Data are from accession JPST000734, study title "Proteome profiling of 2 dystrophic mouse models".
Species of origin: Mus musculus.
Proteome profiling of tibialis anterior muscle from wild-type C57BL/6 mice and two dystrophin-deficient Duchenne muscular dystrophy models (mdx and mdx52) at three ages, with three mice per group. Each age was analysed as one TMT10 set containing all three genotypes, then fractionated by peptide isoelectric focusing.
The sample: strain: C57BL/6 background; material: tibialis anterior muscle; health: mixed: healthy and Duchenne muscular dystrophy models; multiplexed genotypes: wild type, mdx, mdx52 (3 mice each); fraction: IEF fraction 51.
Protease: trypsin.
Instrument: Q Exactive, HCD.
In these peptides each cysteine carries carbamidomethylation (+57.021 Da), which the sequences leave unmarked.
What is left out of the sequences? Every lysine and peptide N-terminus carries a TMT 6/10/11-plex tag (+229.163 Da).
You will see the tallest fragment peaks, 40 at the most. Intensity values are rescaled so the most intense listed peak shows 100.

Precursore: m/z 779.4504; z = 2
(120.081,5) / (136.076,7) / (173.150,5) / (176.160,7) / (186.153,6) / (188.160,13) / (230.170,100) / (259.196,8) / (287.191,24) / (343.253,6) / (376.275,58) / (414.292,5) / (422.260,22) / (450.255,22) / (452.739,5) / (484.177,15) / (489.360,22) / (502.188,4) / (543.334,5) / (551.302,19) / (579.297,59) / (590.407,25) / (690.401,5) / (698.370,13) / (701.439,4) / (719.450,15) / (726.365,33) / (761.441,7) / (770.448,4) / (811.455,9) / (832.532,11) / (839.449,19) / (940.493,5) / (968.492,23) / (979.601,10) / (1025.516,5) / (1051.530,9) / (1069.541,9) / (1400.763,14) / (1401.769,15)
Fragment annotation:
376.275 y1 +K
489.360 y2 +L
590.407 y3 +T
719.450 y4 +E
832.532 y5 +L
979.601 y6 +F
287.191 b1 +G
450.255 b2 +Y
579.297 b3 +E
726.365 b4 +F
839.449 b5 +L
968.492 b6 +E
1069.541 b7 +T
701.439 y4-H2O
1051.530 b7-H2O
259.196 a1
422.260 a2
551.302 a3
698.370 a4
811.455 a5
940.493 a6
770.448 precursor-H2O^2
120.081 Imm-F
136.076 Imm-Y
230.170 whole tag
Potential peptides:
- GYEFLETLK	99%
Elemental formula: C68[13C]8H118N12[15N]2O20
Source protein: Calsequestrin-1 (Casq1, O09165)
Position in protein: 296-304
Precursor neutral mass: 1556.886 Da